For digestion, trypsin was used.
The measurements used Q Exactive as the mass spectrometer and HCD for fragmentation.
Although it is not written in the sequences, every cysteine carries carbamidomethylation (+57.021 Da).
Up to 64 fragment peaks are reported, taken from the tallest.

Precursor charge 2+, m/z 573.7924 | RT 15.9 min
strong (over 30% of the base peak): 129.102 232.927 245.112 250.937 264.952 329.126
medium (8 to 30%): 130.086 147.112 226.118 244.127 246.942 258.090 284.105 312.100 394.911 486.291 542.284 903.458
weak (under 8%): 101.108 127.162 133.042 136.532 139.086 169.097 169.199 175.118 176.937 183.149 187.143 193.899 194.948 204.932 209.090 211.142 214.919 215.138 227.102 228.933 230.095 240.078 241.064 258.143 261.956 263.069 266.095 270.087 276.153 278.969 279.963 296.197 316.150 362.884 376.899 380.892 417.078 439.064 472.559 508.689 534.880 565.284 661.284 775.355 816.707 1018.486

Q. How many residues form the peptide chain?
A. 9 residues in total.

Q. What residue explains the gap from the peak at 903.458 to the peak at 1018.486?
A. The difference is 115.028, which corresponds to aspartate (D), residue mass 115.027.

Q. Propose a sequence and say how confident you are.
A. KDKCEPLEK (99%)

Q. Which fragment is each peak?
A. [(101.11, "a1+"), (129.10, "y1-H2O+"), (130.09, "y1-NH3+"), (133.04, "imm. C(cam)"), (147.11, "y1+"), (226.12, "b2-H2O+"), (227.10, "b2-NH3+"), (244.13, "b2+"), (258.14, "y2-H2O+"), (276.15, "y2+"), (486.29, "y4+"), (565.28, "precursor-NH3++"), (775.36, "y6+"), (903.46, "y7+"), (1018.49, "y8+")]

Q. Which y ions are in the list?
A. y1, y2, y4, y6, y7 and y8.